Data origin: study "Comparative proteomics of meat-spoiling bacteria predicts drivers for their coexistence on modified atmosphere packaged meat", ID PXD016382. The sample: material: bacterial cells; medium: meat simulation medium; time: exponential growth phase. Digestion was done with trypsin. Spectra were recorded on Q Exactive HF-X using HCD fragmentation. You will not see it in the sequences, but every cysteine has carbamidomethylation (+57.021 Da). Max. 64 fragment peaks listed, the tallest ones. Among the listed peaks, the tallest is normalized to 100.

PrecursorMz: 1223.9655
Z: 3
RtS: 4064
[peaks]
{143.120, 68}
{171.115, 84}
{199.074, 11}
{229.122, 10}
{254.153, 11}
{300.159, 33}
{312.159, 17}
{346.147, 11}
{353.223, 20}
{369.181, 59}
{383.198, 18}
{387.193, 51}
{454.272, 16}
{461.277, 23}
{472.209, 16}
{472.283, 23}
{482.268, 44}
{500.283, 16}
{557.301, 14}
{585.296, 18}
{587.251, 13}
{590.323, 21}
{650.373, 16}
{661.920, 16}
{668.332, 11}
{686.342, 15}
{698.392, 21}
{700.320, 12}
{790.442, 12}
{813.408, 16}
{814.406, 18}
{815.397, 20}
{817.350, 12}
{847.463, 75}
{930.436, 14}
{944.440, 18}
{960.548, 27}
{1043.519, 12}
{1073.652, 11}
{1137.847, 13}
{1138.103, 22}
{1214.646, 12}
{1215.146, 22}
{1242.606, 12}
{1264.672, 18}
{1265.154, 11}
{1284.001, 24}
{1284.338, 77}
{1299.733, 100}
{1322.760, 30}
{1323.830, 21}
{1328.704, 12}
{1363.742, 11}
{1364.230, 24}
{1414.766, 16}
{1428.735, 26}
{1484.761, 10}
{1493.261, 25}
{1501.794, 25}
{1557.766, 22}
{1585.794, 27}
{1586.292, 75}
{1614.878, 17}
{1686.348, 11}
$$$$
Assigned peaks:
1299.733	y12
171.115	b2
1586.292	y29++ 13C
847.463	y8
143.120	a2
369.181	b4-H2O
387.193	b4
482.268	b5-H2O
300.159	b3
960.548	y9
1585.794	y29++
1501.794	y14
461.277	y4
472.283	a5
1215.146	y22++ 13C
590.323	y5
815.397	b8
944.440	b9
1614.878	y15
500.283	b5
650.373	y12++
1414.766	y13
686.342	b7
557.301	b6
790.442	y7
1214.646	y22++
1242.606	b12
668.332	b7-H2O
229.122	internal-VE
1484.761	y14-NH3
Possible sequences:
1. AVESLGEEEAQVFDAHLMVLSDPELIGSIESNIK, probability 90%
Formula: C160H257N39O57S | Theoretical neutral mass: 3668.8131 Da | Error: +16.8 ppm | Intensity explained: 60% | Bond coverage: 18 of 33 | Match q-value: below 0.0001 | Precursor neutral mass: 3668.875 Da | Order not fixed by the main ion series: A1-V2, A10-V12, F13-V19, P23-L25, S28-I29, S31-K34